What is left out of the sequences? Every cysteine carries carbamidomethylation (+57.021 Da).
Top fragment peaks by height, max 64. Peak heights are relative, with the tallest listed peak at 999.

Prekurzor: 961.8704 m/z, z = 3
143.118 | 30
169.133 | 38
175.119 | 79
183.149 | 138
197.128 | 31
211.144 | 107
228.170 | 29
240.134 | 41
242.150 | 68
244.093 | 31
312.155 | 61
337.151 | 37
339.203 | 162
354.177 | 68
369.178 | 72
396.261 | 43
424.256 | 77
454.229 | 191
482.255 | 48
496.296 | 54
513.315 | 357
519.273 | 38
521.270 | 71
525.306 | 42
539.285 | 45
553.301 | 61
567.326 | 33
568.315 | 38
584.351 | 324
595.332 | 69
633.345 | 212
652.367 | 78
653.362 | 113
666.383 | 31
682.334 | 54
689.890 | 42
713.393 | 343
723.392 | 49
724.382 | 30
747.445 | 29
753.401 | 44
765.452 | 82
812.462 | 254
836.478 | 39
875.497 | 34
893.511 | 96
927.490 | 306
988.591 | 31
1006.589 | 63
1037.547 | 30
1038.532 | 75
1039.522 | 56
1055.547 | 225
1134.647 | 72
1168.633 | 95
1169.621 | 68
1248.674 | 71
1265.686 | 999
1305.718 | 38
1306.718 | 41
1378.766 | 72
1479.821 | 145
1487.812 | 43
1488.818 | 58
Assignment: GLGPVDLLQLQNGVTLPLQDVEAPAGIR - 0.99
Modified residues: none; Molecular formula: C128H215N35O40; Mass error: +1.0 ppm; Observed mass: 2882.589 Da
Peaks accounted for:
  175.119 y(1)
  513.315 y(5)
  584.351 y(6)
  713.393 y(7)
  812.462 y(8)
  927.490 y(9)
  1055.547 y(10)
  1168.633 y(11)
  1265.686 y(12)
  633.345 y(12)^2
  1378.766 y(13)
  689.890 y(13)^2
  1479.821 y(14)
  424.256 b(5)
  539.285 b(6)
  652.367 b(7)
  765.452 b(8)
  893.511 b(9)
  1006.589 b(10)
  1134.647 b(11)
  1305.718 b(13)
  567.326 y(6)-NH3
  1037.547 y(10)-H2O
  1038.532 y(10)-NH3
  519.273 y(10)-H2O^2
  521.270 b(6)-H2O
  747.445 b(8)-H2O
  875.497 b(9)-H2O
  988.591 b(10)-H2O
  1487.812 b(15)-H2O
  1488.818 b(15)-NH3
  143.118 a(2)
  396.261 a(5)
  169.133 internal-PV-CO
  183.149 internal-LP-CO
  197.128 internal-PV
  211.144 internal-LP
  240.134 internal-APA
  242.150 internal-LQ
  244.093 internal-QD
  312.155 internal-PVD
  339.203 internal-PLQ
  369.178 internal-GPVD
  454.229 internal-PLQD
  553.301 internal-PLQDV
  666.383 internal-PVDLLQ
  1306.718 b(13) iso1

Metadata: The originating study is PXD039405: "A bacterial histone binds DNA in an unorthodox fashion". Sample details: organism: Bdellovibrio bacteriovorus; material: cells; extract: whole cell extract; method: Q Exactive, HCD, 120 min gradient. Proteolytic enzyme: trypsin. The fragments were produced by HCD.